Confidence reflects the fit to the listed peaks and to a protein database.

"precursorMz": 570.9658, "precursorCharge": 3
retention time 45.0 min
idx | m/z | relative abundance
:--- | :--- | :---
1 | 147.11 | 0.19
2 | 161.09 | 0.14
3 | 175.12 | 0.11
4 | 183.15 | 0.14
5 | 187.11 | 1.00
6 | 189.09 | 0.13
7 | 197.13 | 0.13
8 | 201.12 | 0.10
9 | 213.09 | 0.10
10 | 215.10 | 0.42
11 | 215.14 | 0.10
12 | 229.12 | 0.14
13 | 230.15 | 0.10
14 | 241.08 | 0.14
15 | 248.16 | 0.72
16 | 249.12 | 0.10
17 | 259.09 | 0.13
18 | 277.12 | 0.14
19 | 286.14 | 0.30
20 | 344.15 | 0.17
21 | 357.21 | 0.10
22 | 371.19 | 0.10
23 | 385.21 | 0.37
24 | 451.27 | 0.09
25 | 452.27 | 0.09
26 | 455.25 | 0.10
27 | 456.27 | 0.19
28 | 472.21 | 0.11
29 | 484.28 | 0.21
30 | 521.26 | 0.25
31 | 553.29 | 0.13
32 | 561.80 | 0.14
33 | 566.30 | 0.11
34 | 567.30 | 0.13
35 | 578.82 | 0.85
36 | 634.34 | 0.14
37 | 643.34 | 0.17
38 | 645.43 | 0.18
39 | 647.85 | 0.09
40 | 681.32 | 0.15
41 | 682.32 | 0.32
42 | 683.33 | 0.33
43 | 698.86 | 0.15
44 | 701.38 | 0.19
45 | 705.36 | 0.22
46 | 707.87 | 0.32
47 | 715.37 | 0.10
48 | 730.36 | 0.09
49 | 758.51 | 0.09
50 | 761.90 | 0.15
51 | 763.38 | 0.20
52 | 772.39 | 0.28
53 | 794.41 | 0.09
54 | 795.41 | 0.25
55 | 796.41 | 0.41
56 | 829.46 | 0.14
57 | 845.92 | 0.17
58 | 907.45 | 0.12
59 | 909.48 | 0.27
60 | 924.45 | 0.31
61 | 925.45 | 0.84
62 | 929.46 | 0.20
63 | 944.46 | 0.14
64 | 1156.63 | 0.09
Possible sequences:
1. STIDYDEEISAVLKK, probability 85%
Mods: none
Elemental formula: C75H123N17O28
Error: +1.9 ppm
Bond coverage: 6 of 14
Neutral mass: 1709.876 Da
Fragment ions: 147.11 -> y1+, 161.09 -> a2+, 189.09 -> b2+, 645.43 -> y6+, 647.85 -> y11++, 705.36 -> y12++, 758.51 -> y7+, 761.90 -> y13++

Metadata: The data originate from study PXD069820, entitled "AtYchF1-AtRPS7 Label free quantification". Sample: Arabidopsis thaliana. Experimental condition: material: whole seedlings; time: 11 days old. The proteins had been digested by trypsin. Which instrument and fragmentation? Orbitrap Fusion Lumos and HCD.